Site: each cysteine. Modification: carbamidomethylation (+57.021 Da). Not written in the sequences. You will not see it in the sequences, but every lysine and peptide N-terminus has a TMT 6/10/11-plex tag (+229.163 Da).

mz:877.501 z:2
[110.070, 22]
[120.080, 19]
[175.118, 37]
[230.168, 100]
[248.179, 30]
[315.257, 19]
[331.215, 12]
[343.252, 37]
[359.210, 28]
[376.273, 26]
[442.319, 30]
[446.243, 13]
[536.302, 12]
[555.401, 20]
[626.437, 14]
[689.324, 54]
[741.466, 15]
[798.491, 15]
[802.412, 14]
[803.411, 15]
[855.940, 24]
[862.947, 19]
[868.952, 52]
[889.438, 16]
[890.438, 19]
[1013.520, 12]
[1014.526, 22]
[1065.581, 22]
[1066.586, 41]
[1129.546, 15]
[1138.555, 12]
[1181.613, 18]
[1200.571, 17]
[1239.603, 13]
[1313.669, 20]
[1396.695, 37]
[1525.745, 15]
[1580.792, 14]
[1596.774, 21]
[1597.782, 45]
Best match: LVLADGVSYACK - confident
Modified residues: only the fixed ones
Calculated mass: 1752.9850 Da
Cleavages seen: 8 of 11
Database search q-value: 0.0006
Precursor neutral mass: 1752.987 Da
Order not shown by the fragments: V7-A10
Fragment ions:
[110.070, 22] (n/a)
[120.080, 19] (n/a)
[175.118, 37] (n/a)
[230.168, 100] (intact tag)
[248.179, 30] (n/a)
[315.257, 19] (a1)
[331.215, 12] (n/a)
[343.252, 37] (b1)
[359.210, 28] (n/a)
[376.273, 26] (y1)
[442.319, 30] (b2)
[446.243, 13] (n/a)
[536.302, 12] (y2)
[555.401, 20] (b3)
[626.437, 14] (b4)
[689.324, 54] (n/a)
[741.466, 15] (b5)
[798.491, 15] (b6)
[802.412, 14] (n/a)
[803.411, 15] (n/a)
[855.940, 24] (n/a)
[862.947, 19] (n/a)
[868.952, 52] (n/a)
[889.438, 16] (n/a)
[890.438, 19] (n/a)
[1013.520, 12] (y7)
[1014.526, 22] (n/a)
[1065.581, 22] (n/a)
[1066.586, 41] (n/a)
[1129.546, 15] (n/a)
[1138.555, 12] (n/a)
[1181.613, 18] (n/a)
[1200.571, 17] (n/a)
[1239.603, 13] (n/a)
[1313.669, 20] (n/a)
[1396.695, 37] (n/a)
[1525.745, 15] (n/a)
[1580.792, 14] (n/a)
[1596.774, 21] (n/a)
[1597.782, 45] (n/a)
Probably co-isolated: ESQDISFTTLVER (2+), giving y1 175.118, b2 446.243, b4 689.324, b5 802.412, b6 889.438, y9 1065.581

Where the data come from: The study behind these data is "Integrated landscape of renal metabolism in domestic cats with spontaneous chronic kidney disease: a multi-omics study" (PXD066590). The sample under study is from Felis catus. Cleaved with trypsin. Instrument of acquisition: Orbitrap Fusion Lumos.